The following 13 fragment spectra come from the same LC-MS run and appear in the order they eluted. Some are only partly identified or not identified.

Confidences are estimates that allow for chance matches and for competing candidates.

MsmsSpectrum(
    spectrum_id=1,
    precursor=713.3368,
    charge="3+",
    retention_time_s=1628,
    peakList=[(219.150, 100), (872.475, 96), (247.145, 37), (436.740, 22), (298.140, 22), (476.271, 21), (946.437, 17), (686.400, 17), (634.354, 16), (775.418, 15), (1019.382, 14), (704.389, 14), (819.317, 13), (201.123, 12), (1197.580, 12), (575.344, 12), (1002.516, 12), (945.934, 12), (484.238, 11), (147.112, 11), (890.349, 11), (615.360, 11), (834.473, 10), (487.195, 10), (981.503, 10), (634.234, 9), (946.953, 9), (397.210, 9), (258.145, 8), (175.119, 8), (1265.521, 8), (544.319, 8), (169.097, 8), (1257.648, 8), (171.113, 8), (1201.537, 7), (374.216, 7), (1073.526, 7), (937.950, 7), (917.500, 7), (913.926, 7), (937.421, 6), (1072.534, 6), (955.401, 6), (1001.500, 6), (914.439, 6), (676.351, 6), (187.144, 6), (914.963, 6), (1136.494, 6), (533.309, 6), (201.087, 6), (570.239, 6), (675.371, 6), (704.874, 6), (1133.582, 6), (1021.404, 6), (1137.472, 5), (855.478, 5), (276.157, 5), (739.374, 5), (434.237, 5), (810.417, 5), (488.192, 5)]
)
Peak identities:
y1 +K	147.11
y2 +E	276.16
y4 +SI	476.27
y5 +V	575.34
y6 +E	704.39
y7 +A	775.42
y8 +P	872.48
y8^2	436.74
y9 +E	1001.50
y10 +A	1072.53
y12 +AN	1257.65
y17^2	945.93
b2 +FV	247.15
b10	1136.49
b11 +E	1265.52
y2-H2O	258.15
y17-NH3^2	937.42
b11-CH4SO	1201.54
a2	219.15
int(PA)	169.10
int(VA)	171.11
int(AE)	201.09
int(SI)	201.12
int(AEP)	298.14
int(PAEV)	397.21
int(PAEVS)	484.24
int(ADYH)	487.20
y17^2 M+1	946.44
Likeliest peptide: FVADYHM[+15.9949]ANAEPAEVSIEK as its M+1 isotope (85%); FVADYH[+15.9949]MANAEPAEVSIEK as its M+1 isotope (10%)
The fragments leave the site open.
Molecular formula: C94H141N23O32S | Explained intensity: 63% | Cleavages seen: 11 of 18 | Neutral mass: 2136.989 Da (M+1 peak)

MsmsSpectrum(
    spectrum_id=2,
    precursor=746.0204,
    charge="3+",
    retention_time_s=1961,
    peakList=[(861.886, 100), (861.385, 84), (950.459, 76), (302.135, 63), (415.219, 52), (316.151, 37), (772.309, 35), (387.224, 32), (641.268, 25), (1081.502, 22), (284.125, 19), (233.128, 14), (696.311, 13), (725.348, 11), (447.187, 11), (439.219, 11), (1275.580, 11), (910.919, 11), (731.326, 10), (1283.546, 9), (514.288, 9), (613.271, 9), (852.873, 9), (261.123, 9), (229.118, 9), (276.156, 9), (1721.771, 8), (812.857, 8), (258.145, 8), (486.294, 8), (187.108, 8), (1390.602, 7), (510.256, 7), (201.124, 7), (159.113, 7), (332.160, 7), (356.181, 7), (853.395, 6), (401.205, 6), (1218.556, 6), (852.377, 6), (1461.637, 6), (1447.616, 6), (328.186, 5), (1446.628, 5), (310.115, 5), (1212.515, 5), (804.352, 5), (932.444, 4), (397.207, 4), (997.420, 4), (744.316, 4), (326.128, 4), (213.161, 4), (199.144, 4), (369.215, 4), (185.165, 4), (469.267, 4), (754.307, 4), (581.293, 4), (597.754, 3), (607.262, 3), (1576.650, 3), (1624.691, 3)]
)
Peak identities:
y2 +EK	276.16
y3 +Y	439.22
y4 +A	510.26
y5 +A	581.29
y7 +GS	725.35
y9 +PQ	950.46
y10 +M	1081.50
y11 +H	1218.56
y12 +G	1275.58
y13 +D	1390.60
y14 +A	1461.64
y14^2	731.33
y15^2 +Y	812.86
y16 +P	1721.77
y16^2	861.39
y17^2 +V	910.92
b2 +VS	187.11
b3 +D	302.14
b4 +L	415.22
b5 +V	514.29
y2-H2O	258.15
y9-H2O	932.44
y16-H2O^2	852.38
y16-NH3^2	852.87
b3-H2O	284.13
b4-H2O	397.21
a2	159.11
a4	387.22
a5	486.29
int(LV-CO)	185.17
int(DL-CO)	201.12
int(LV)	213.16
int(DL)	229.12
int(PY-CO)	233.13
int(PY)	261.12
int(DGH)	310.12
int(SDL)	316.15
int(GHM)	326.13
int(DLV)	328.19
int(PYA)	332.16
int(PYAD)	447.19
int(PYADGH)	641.27
y16^2 M+1	861.89
Likeliest peptide: VSDLVPYADGHMPQGSAAYEK as its M+1 isotope (99%)
Molecular formula: C98H147N25O33S | Explained intensity: 84% | Cleavages seen: 16 of 20 | Neutral mass: 2235.039 Da (M+1 peak)

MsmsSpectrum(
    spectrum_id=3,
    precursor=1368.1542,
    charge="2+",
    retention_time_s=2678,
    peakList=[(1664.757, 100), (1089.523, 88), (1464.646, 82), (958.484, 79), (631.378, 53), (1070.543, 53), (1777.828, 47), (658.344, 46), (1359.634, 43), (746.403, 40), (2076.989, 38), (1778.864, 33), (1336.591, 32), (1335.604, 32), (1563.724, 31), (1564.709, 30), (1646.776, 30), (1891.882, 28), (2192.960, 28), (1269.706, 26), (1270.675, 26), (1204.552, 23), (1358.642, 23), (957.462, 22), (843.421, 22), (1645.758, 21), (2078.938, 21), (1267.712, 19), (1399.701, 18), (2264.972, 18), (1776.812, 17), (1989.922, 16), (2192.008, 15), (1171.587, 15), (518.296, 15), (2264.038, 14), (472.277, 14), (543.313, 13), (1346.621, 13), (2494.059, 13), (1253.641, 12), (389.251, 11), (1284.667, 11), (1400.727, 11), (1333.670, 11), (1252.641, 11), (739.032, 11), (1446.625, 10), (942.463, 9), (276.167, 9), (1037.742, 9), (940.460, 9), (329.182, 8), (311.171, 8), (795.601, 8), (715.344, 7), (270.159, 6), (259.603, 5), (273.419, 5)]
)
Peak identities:
y2 +TR	276.17
y3 +I	389.25
y4 +E	518.30
y5 +I	631.38
y6 +D	746.40
y8 +PD	958.48
y9 +M	1089.52
y10 +D	1204.55
y11 +M	1335.60
y12 +E	1464.65
y13 +V	1563.72
y14 +T	1664.76
y15 +I	1777.83
y16 +N	1891.88
y18 +GQ	2076.99
y19 +D	2192.01
b4	472.28
b5 +A	543.31
b6 +D	658.34
b8 +GQ	843.42
b9 +N	957.46
b10 +I	1070.54
b11 +T	1171.59
b12 +V	1270.68
b13 +E	1399.70
b15 +MD	1645.76
b16 +M	1776.81
y8-H2O	940.46
y12-H2O	1446.63
b12-H2O	1252.64
b12-NH3	1253.64
parent-H2O^2	1358.64
int(NIT-H2O)	311.17
int(NIT)	329.18
Likeliest peptide: KITEADGQNITVEMDMPDDIEITR as its M+1 isotope (99%)
Molecular formula: C113H188N30O44S2 | Explained intensity: 71% | Cleavages seen: 17 of 23 | Neutral mass: 2734.294 Da (M+1 peak)

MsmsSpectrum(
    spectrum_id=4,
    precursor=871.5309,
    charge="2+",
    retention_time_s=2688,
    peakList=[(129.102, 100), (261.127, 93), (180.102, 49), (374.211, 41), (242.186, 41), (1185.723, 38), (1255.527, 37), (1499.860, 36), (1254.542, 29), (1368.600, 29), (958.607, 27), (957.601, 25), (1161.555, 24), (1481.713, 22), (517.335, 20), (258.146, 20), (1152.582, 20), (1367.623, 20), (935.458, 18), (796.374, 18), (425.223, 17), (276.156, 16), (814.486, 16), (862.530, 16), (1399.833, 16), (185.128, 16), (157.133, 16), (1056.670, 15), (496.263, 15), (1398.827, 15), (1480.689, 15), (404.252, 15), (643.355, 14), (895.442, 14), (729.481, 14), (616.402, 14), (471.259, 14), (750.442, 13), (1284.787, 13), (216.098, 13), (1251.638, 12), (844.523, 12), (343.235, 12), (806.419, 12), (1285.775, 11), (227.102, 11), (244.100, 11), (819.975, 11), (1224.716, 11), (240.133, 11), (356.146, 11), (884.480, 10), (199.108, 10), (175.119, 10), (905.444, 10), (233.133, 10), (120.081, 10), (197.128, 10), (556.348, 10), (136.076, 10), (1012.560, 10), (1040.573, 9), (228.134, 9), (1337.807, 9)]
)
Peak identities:
y2 +EK	276.16
y3 +K	404.25
y4 +L	517.34
y5 +V	616.40
y6 +I	729.48
y7 +D	844.52
y8 +L	957.60
y9 +V	1056.67
y10 +E	1185.72
y11 +V	1284.79
y12 +N	1398.83
y13 +T	1499.86
y13^2	750.44
y14^2 +K	814.49
b2 +LK	242.19
b3 +T	343.24
b5 +NV	556.35
b9	1012.56
b11 +IV	1224.72
b12 +L	1337.81
y1-H2O	129.10
y2-H2O	258.15
y8 M+1	958.61
y12 M+1	1399.83
Likeliest peptide: LKTNVEVLDIVLKEK as its M+1 isotope (99%)
Molecular formula: C79H141N19O24 | Explained intensity: 41% | Cleavages seen: 13 of 14 | Neutral mass: 1741.047 Da (M+1 peak)

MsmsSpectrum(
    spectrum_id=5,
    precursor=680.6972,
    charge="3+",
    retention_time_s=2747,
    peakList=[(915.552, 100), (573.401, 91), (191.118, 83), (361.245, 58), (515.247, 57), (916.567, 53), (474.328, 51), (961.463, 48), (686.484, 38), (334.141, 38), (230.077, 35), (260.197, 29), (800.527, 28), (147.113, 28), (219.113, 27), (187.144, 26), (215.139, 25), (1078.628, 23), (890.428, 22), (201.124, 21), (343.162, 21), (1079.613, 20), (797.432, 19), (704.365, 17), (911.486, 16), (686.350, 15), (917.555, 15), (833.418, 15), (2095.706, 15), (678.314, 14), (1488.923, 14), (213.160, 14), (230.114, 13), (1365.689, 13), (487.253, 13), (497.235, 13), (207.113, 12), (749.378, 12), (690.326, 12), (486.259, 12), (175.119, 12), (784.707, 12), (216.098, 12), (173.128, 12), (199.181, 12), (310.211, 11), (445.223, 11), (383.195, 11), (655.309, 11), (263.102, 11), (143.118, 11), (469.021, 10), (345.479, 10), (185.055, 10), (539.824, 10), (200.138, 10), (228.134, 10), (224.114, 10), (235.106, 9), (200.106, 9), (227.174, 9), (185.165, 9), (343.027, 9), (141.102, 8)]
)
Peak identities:
y1 +K	147.11
y2 +L	260.20
y3 +T	361.25
y4 +I	474.33
y5 +V	573.40
y6 +I	686.48
y7 +N	800.53
y8 +N[+0.9840]	915.55
y9 +Y	1078.63
b2 +AF	219.11
b3 +D	334.14
b6 +IKE	704.37
b7 +E	833.42
b8 +G	890.43
b9 +A	961.46
b6-H2O	686.35
a2	191.12
int(IV-CO)	185.17
int(IT-CO)	187.14
int(NI-CO)	200.14
int(IV)	213.16
int(IT)	215.14
int(NI)	228.13
int(N[+0.9840]N)	230.08
int(FD)	263.10
int(N[+0.9840]NI)	343.16
int(DIKE)	486.26
Likeliest peptide: AFDIKEEGAYN[+0.9840]NIVITLK as its M+1 isotope (85%)
Molecular formula: C93H147N21O30 | Explained intensity: 62% | Cleavages seen: 14 of 17 | Neutral mass: 2039.070 Da (M+1 peak)

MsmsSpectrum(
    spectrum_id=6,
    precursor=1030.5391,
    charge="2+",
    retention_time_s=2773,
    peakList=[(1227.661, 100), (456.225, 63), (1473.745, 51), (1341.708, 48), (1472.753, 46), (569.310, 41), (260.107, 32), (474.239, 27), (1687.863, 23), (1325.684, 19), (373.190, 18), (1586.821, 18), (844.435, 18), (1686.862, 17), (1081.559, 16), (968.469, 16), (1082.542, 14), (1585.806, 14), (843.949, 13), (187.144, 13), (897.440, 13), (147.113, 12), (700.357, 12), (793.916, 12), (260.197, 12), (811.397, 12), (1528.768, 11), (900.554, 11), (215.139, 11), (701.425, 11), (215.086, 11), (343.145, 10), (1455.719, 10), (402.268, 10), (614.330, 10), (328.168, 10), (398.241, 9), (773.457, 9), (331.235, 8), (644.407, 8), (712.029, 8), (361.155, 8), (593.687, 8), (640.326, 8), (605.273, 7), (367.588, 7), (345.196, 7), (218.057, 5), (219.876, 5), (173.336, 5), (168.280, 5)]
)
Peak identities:
y1 +K	147.11
y2 +L	260.20
y3 +A	331.24
y4 +A	402.27
y6 +LE	644.41
y7 +G	701.43
y9 +KA	900.55
y12 +PDD	1227.66
y12^2	614.33
y13 +N	1341.71
y14 +M	1472.75
y15 +I	1585.81
y16 +T	1686.86
y16^2	843.95
b3 +GAM	260.11
b4 +L	373.19
b5 +T	474.24
b15	1528.77
y14-NH3	1455.72
b5-H2O	456.23
b6-H2O	569.31
b7-H2O	700.36
a4	345.20
int(LT-CO)	187.14
int(LT)	215.14
int(MNP)	343.15
y14 M+1	1473.75
y15 M+1	1586.82
y16 M+1	1687.86
Likeliest peptide: GAMLTIMNPDDKAGLEAALK as its M+1 isotope (99%)
Molecular formula: C88H151N23O29S2 | Explained intensity: 75% | Cleavages seen: 14 of 19 | Neutral mass: 2059.064 Da (M+1 peak)

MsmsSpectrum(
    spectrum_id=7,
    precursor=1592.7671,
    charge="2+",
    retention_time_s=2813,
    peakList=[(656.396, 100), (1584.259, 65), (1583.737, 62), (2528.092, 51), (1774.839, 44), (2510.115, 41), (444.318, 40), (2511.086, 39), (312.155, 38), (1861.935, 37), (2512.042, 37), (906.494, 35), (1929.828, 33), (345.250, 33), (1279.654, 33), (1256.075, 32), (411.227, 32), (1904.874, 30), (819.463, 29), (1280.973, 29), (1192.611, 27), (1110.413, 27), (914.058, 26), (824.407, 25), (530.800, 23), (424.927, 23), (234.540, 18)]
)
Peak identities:
y3 +VVK	345.25
y4 +V	444.32
y6 +PD	656.40
y7 +Y	819.46
y8 +S	906.49
y11 +GTQ	1192.61
y12 +S	1279.65
b16	1904.87
b22	2528.09
b22-NH3	2511.09
parent-NH3^2	1583.74
int(PDV)	312.16
int(PDVV)	411.23
Likeliest peptide: ILFGENIN[+0.9840]EEYSHDELSGTQSYPDVVVK as its M+1 isotope (40%); ILFGEN[+0.9840]INEEYSHDELSGTQSYPDVVVK as its M+1 isotope (25%); ILFGENINEEYSHDELSGTQSYPDVVVK as its M+2 isotope (25%)
Deamidation and a 13C precursor both add about 1 Da.
Neutral mass: 3183.520 Da (M+1 peak)

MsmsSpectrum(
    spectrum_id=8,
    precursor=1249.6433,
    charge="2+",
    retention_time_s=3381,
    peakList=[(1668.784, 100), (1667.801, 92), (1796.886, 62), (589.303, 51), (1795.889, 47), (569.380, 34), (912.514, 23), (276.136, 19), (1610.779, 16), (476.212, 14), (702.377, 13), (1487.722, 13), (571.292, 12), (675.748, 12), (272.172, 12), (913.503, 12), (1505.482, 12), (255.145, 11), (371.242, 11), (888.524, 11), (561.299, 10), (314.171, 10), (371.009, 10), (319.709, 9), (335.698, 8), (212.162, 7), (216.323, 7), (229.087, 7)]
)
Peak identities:
y2 +PR	272.17
y3 +V	371.24
y5 +VV	569.38
y8 +EVD	912.51
y14	1610.78
y15 +G	1667.80
y16 +K	1795.89
b3 +GAF	276.14
b6 +LEA	589.30
b7 +I	702.38
y2-NH3	255.15
b6-H2O	571.29
int(LEA)	314.17
y16 M+1	1796.89
Likeliest peptide: GAFLEAIKGSTTYMDEVDVVVPR as its M+1 isotope (90%)
Molecular formula: C111H177N27O36S | Explained intensity: 64% | Cleavages seen: 9 of 22 | Neutral mass: 2497.272 Da (M+1 peak)

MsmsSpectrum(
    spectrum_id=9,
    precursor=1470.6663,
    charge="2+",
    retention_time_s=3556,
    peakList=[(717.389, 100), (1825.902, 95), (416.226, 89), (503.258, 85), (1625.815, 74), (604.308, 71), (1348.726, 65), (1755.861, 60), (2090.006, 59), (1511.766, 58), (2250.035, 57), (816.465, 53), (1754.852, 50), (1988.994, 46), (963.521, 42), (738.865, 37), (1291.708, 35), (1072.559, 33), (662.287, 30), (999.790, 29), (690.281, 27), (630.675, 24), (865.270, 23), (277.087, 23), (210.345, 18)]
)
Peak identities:
y4	416.23
y5 +S	503.26
y6 +T	604.31
y7 +L	717.39
y8 +V	816.47
y9 +F	963.52
y12 +TNL	1291.71
y13 +G	1348.73
y14 +Y	1511.77
y15 +N	1625.82
y16 +E	1754.85
y17 +A	1825.90
y18 +Y	1988.99
y19 +T	2090.01
y20 +C[+57.0215]	2250.04
b6	690.28
int(EM[+15.9949])	277.09
y16 M+1	1755.86
Likeliest peptide: GEM[+15.9949]ENLC[+57.0215]TYAENYGTNLFVLTSPSGR as its M+1 isotope (99%)
Molecular formula: C125H191N33O45S2 | Explained intensity: 85% | Cleavages seen: 15 of 25 | Neutral mass: 2939.318 Da (M+1 peak)

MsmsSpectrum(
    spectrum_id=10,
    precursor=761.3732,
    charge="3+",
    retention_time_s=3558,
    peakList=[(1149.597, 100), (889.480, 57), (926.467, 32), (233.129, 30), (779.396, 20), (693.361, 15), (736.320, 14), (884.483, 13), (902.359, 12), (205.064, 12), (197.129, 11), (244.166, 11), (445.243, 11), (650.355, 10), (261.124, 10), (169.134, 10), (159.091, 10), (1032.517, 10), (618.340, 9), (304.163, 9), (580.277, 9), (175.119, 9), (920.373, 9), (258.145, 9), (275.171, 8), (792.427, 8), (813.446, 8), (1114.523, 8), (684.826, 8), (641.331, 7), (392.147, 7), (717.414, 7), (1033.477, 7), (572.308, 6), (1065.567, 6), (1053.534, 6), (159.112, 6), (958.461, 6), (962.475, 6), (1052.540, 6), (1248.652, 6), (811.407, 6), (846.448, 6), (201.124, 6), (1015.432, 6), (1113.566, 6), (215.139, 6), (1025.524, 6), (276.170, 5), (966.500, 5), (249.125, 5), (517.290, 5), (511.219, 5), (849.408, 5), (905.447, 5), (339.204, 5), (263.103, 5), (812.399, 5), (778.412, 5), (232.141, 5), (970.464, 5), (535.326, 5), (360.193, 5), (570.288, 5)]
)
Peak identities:
y1 +R	175.12
y2 +E	304.16
y4 +FE	580.28
y5 +I	693.36
y6 +V	792.43
y7 +P	889.48
y7^2	445.24
y8 +Y	1052.54
y9 +P	1149.60
y10 +V	1248.65
b2 +GM[+15.9949]	205.06
b9	920.37
b9-H2O	902.36
b10-H2O	1015.43
b11-H2O	1114.52
int(VP-CO)	169.13
int(VP)	197.13
int(TL)	215.14
int(PY-CO)	233.13
int(PY)	261.12
int(VPY)	360.19
y8 M+1	1053.53
Likeliest peptide: GM[+15.9949]VDLDDGTLVPYPVIFEER as its M+1 isotope (99%)
Molecular formula: C102H157N23O34S | Explained intensity: 52% | Cleavages seen: 11 of 19 | Neutral mass: 2281.098 Da (M+1 peak)

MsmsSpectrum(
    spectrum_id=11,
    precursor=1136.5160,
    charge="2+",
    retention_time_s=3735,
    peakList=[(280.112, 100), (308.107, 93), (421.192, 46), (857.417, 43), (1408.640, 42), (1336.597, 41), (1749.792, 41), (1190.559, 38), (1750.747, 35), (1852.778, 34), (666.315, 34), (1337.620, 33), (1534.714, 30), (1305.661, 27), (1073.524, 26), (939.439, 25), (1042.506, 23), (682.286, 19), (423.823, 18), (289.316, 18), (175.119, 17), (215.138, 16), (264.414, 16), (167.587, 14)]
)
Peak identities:
y6	666.32
y8 +C[+57.0215]I	939.44
y11 +SFY	1336.60
y16	1749.79
b2 +C[+57.0215]F	308.11
b3 +I	421.19
a2	280.11
int(IT)	215.14
Likeliest peptide: C[+57.0215]FITN[+0.9840]GGIASFYC[+57.0215]ITAMTDK as its M+1 isotope (90%)
Molecular formula: C99H151N23O32S3 | Explained intensity: 48% | Cleavages seen: 6 of 19 | Neutral mass: 2271.017 Da (M+1 peak)

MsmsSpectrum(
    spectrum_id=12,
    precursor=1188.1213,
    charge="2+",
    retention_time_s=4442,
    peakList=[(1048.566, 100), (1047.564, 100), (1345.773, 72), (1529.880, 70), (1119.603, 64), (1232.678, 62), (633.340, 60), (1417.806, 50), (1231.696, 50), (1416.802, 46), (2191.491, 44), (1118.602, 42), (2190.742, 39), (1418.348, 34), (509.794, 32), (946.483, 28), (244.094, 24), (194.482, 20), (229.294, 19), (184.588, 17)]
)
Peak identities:
y6	633.34
y10	1047.56
y11 +A	1118.60
y12 +L	1231.70
y10 M+1	1048.57
y11 M+1	1119.60
Likeliest peptide: AMNEGNEVIAILAPAFVGQFGPK as its M+2 isotope (55%)
Neutral mass: 2374.228 Da (M+2 peak)

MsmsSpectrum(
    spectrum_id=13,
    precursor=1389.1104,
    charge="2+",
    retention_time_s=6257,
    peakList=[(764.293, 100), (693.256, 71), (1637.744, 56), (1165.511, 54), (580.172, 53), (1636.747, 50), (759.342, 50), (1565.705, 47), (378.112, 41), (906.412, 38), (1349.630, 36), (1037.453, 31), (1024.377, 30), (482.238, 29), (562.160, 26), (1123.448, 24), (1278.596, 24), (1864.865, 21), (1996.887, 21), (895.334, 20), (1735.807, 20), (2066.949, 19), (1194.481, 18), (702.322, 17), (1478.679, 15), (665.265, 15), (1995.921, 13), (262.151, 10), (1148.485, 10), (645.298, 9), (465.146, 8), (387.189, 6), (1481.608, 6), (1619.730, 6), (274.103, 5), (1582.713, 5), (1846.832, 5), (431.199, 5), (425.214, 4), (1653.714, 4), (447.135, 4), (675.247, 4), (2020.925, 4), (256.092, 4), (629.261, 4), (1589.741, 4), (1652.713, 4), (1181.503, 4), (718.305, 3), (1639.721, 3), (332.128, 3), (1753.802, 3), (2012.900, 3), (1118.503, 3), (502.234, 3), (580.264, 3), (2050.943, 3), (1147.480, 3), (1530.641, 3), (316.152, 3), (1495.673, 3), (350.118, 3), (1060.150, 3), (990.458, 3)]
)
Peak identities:
y2 +SR	262.15
y3 +Y	425.21
y4 +G	482.24
y5 +Y	645.30
y6 +G	702.32
y7 +G	759.34
y8 +F	906.41
y9 +M	1037.45
y10 +Q	1165.51
y11 +I	1278.60
y12 +A	1349.63
y13 +E	1478.68
y14 +S	1565.71
y15 +A	1636.75
y16 +V	1735.81
y17 +E	1864.87
y18 +M	1995.92
y19 +A	2066.95
y10-NH3	1148.49
y15-NH3	1619.73
y17-H2O	1846.83
int(ASD-H2O)	256.09
int(ASD)	274.10
int(SDI)	316.15
int(AME)	332.13
int(ASDI)	387.19
int(DIAM)	431.20
y15 M+1	1637.74
Likeliest peptide: C[+57.0215]YASDIAMEVASEAIQMFGGYGYSR as its M+1 isotope (99%)
Molecular formula: C120H178N30O40S3 | Explained intensity: 54% | Cleavages seen: 18 of 24 | Neutral mass: 2776.206 Da (M+1 peak)

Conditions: The study covers Anaerostipes caccae and Pseudoramibacter alactolyticus. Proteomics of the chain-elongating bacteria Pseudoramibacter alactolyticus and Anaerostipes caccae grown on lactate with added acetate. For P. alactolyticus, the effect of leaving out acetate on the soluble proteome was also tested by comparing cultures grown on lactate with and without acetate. Mid-exponential cell pellets lysed by bead beating in deoxycholate/B-PER, TCA precipitation, reduction/alkylation, trypsin digestion, C18 tip cleanup; label-free nanoLC-MS/MS on Q Exactive, C18, positive mode, Top10 DDA. Experimental condition: material: cells; time: mid-exponential phase. The proteins had been digested by trypsin. Note that the data were acquired on Q Exactive with HCD fragmentation.